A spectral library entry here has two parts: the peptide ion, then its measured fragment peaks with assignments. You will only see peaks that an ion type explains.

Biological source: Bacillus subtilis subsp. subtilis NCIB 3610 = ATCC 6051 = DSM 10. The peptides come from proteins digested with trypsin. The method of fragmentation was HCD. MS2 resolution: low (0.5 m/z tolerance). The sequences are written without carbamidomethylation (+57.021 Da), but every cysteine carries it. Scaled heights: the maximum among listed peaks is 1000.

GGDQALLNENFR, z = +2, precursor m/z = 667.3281
305.13 / 234 y2-NH3
322.23 / 1000 y2
341.15 / 298 b4-NH3
358.08 / 284 b4
412.08 / 400 b5-NH3
429.17 / 269 b5
436.19 / 370 y3
453.30 / 258 y7++
565.07 / 397 y4
679.19 / 813 y5
792.30 / 992 y6
905.36 / 781 y7
976.37 / 318 y8
How sure: very strong, 99%

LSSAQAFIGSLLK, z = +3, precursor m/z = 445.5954
201.03 / 93 b2
242.04 / 59 y2-H2O
260.14 / 253 y2
288.16 / 64 b3
315.86 / 77 y6++
341.05 / 176 b4-H2O
356.25 / 57 y3-NH3
359.15 / 168 b4
373.26 / 141 y3
443.15 / 80 y4-NH3
460.34 / 86 y4
487.09 / 142 b5
517.26 / 1000 y5
518.28 / 159 y5 M+1
540.18 / 80 b6-H2O
558.10 / 223 b6
559.16 / 81 b6 M+1
630.27 / 667 y6
631.37 / 160 y6 M+1
705.25 / 67 b7
777.29 / 343 y7
848.24 / 99 y8
How sure: very strong, 99%

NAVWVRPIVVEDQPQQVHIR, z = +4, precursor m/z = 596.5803
268.18 / 104 b3-NH3
285.14 / 393 b3
288.20 / 141 y2
439.38 / 934 y7++
524.28 / 282 y4
568.19 / 89 b10++
625.61 / 104 y10++
638.49 / 120 y16+++
652.31 / 406 y5
653.34 / 144 y5 M+1
675.00 / 110 y11++
700.71 / 421 y17+++
724.53 / 452 y12++
733.73 / 211 y18+++
780.53 / 534 y6
781.25 / 440 y13++
860.35 / 87 y7-NH3
877.41 / 1000 y7
878.47 / 362 y7 M+1
930.50 / 92 b16++
988.46 / 94 y8-NH3
How sure: very strong, 99%

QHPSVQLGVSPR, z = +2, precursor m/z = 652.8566
238.16 / 36 a2
248.15 / 376 b2-H2O
249.18 / 665 b2-NH3
255.12 / 48 y2-NH3
266.13 / 179 b2
272.14 / 50 y2
342.15 / 33 y3-NH3
359.09 / 48 y3
432.12 / 32 b4-H2O
433.06 / 44 b4-NH3
515.25 / 131 y5
516.28 / 36 y5 M+1
520.44 / 113 y10++
628.27 / 73 y6
644.08 / 436 p-H2O++
756.28 / 159 y7
757.22 / 42 y7 M+1
942.40 / 77 y9
1022.57 / 29 y10-NH3
1039.55 / 1000 y10
1040.65 / 490 y10 M+1
1130.51 / 27 b11
How sure: very strong, 99%